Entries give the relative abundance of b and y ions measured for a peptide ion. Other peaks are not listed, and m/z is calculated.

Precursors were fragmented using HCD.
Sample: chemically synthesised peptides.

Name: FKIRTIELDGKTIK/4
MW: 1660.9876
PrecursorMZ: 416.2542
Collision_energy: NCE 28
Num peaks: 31
147.113 220 y1+
181.126 10 y3++
245.173 30 y4++
260.197 40 y2+
273.182 20 b4++
273.684 999 y5++
276.171 80 b2+
331.198 30 y6++
361.245 200 y3+
380.247 50 b6++
387.740 70 y7++
389.255 20 b3+
425.254 20 y11+++
444.769 150 b7++
452.261 20 y8++
462.949 490 y12+++
468.273 20 b12+++
489.340 10 y4+
501.311 60 b8++
505.647 270 y13+++
546.361 70 y5+
558.824 220 b9++
559.327 120 y10++
587.335 10 b10++
651.382 20 b11++
661.388 90 y6+
693.919 30 y12++
701.906 20 b12++
759.488 20 b6+
774.472 30 y7+
888.530 40 b7+

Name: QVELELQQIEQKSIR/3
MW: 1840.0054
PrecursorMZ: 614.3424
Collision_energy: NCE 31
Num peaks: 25
175.119 170 y1+
228.134 170 b2+
288.203 50 y2+
316.198 30 y5++
357.177 80 b3+
375.235 260 y3+
380.719 70 y6++
437.261 120 y7++
501.291 170 y8++
503.330 170 y4+
565.320 340 y9++
599.304 50 b5+
621.862 969 y10++
631.389 320 y5+
686.383 999 y11++
712.388 10 b6+
742.925 589 y12++
760.431 699 y6+
807.446 799 y13++
856.981 120 y14++
873.515 430 y7+
1001.574 370 y8+
1129.632 160 y9+
1242.716 40 y10+
1371.759 10 y11+

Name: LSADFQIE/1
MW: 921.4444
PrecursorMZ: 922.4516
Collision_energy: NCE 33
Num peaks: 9
148.060 350 y1+
201.123 350 b2+
261.145 140 y2+
272.160 50 b3+
387.187 999 b4+
534.256 410 b5+
536.271 50 y4+
662.314 559 b6+
775.398 140 b7+